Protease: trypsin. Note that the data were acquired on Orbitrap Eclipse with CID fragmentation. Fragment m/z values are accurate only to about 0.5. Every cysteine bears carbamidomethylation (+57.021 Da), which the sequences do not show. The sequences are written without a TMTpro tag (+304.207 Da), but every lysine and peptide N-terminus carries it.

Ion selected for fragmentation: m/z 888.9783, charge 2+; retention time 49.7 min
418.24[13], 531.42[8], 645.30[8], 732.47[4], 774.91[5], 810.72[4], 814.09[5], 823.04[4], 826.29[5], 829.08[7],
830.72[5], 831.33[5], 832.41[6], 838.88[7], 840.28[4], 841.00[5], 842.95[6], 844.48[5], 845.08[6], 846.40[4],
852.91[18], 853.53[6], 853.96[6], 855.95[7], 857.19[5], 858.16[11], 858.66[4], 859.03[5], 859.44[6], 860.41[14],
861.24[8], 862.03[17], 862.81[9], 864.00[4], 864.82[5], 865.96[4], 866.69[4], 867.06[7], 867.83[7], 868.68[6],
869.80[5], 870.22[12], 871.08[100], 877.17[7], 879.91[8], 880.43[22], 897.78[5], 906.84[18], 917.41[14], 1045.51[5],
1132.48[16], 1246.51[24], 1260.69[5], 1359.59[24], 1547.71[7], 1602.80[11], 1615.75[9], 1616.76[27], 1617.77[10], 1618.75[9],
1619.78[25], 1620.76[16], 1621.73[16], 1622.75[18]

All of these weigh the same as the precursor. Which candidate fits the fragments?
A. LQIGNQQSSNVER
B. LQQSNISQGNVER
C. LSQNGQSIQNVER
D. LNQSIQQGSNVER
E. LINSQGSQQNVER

Select E (LINSQGSQQNVER). Matched b and y ions: 6 for A, 4 for B, 7 for C, 6 for D and 12 for E.

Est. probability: 0.99
Explained peaks: 1246.51 y11, 1359.59 y12, 1132.48 y10, 860.41 y7 or b5, 917.41 y8, 418.24 b1, 1602.80 b12, 531.42 b2, 879.91 prec-H2O²⁺, 832.41 a5, 1260.69 b9, 1045.51 y9, 732.47 b4